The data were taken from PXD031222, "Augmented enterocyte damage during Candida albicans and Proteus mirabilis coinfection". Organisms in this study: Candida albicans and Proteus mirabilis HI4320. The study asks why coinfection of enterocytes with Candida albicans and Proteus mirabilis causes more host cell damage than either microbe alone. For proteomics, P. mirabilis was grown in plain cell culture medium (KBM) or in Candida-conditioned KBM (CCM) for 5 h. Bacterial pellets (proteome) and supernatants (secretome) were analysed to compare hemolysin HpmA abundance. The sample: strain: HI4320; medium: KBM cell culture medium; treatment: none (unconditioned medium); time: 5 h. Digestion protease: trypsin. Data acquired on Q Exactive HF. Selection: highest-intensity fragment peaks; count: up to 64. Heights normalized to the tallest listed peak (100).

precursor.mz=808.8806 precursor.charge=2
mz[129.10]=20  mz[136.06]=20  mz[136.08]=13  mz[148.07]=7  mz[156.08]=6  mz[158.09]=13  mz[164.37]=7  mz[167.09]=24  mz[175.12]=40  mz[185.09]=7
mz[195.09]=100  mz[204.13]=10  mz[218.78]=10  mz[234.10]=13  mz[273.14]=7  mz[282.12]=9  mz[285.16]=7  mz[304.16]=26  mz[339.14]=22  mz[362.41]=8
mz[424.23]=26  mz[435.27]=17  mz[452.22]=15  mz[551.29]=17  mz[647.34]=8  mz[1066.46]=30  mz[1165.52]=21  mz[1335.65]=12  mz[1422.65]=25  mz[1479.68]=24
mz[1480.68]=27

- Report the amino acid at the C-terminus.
  R, arginine.

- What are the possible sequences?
  - HGSGIVC(cam)VC(cam)ITEER: 99%

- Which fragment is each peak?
  158.09 y1-NH3 | 167.09 a2 | 175.12 y1 | 195.09 b2 | 282.12 b3 | 304.16 y2 | 339.14 b4 | 424.23 a5 | 452.22 b5 | 551.29 b6 | 647.34 y5 | 1066.46 y8 | 1165.52 y9 | 1335.65 y11 | 1422.65 y12 | 1479.68 y13 | 1480.68 y13 iso1

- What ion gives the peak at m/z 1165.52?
  What appears at m/z 1165.52 is y9, namely the last 9 residues (VCVCITEER), charge 1+.

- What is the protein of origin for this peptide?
  3,4-dihydroxy-2-butanone 4-phosphate synthase (ribB, B4EW41, Proteus mirabilis), residues 61 to 74.